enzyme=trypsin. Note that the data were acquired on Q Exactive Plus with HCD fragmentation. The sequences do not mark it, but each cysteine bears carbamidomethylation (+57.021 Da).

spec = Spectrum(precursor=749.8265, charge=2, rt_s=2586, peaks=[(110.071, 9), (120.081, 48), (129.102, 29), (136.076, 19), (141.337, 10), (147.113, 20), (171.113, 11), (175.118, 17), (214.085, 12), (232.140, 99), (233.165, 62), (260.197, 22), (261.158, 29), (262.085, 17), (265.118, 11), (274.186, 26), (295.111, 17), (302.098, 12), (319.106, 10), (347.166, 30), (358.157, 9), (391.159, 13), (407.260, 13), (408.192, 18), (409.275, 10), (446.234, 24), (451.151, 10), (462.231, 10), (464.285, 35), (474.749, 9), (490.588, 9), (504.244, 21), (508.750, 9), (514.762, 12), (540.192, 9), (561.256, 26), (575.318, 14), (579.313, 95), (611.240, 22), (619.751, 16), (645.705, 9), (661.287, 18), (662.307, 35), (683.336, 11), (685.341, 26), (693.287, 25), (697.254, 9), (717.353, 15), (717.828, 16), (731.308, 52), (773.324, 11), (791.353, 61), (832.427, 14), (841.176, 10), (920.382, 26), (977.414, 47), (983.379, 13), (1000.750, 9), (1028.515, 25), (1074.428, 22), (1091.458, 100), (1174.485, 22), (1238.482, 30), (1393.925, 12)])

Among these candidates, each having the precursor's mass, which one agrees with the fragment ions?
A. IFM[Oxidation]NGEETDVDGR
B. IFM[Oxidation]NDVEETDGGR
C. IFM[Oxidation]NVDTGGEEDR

IFM[Oxidation]NGEETDVDGR, listed as A.

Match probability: 0.99
Annotated peaks:
mz,ion
120.081,imm(F)
175.118,y1+
232.140,y2+
233.165,a2+
261.158,b2+
262.085,int(M[Oxidation]N)
295.111,int(FM[Oxidation])
319.106,int(M[Oxidation]NG)
347.166,y3+
408.192,b3+
446.234,y4+
561.256,y5+
611.240,y11-NH3++
619.751,y11++
661.287,y12-CH4SO++
662.307,y6+
693.287,y12++
717.828,p-CH4SO++
791.353,y7+
920.382,y8+
977.414,y9+
1074.428,y10-NH3+
1091.458,y10+
1238.482,y11+